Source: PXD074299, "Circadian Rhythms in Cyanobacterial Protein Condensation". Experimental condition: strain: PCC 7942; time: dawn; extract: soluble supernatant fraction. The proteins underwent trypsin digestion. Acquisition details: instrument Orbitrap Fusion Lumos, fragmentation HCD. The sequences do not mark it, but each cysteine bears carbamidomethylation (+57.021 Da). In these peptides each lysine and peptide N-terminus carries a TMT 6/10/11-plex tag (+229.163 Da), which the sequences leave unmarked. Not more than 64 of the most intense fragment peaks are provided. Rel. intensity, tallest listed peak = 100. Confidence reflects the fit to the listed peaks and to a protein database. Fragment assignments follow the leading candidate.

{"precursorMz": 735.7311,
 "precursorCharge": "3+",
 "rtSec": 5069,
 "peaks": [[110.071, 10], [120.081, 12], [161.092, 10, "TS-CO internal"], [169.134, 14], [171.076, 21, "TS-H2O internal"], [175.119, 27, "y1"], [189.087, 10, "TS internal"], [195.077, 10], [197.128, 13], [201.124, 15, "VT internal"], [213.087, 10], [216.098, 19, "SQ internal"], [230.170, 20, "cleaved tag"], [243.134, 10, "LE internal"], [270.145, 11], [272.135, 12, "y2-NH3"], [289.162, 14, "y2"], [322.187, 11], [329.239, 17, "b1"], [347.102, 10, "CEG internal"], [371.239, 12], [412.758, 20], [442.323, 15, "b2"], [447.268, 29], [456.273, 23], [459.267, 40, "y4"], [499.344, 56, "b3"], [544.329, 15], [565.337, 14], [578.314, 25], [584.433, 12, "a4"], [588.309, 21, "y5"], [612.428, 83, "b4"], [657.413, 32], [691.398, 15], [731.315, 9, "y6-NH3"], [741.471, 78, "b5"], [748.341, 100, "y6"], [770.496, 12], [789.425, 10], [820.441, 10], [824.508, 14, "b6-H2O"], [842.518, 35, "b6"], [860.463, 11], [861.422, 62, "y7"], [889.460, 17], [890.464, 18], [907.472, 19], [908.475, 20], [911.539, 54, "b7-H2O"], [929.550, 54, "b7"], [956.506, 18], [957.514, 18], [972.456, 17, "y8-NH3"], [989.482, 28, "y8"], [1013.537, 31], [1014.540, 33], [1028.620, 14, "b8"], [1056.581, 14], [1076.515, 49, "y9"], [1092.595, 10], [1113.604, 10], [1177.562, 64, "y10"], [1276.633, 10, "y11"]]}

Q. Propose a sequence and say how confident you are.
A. VLGLETSVTSQICEGLNR - confident

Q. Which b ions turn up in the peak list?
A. b1, b2, b3, b4, b5, b6, b7 and b8.

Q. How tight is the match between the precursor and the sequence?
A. That is an error of +1.9 ppm, since the calculated m/z is 735.7297.

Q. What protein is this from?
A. DNA protection during starvation protein (dps, Q55024), residues 17 to 34.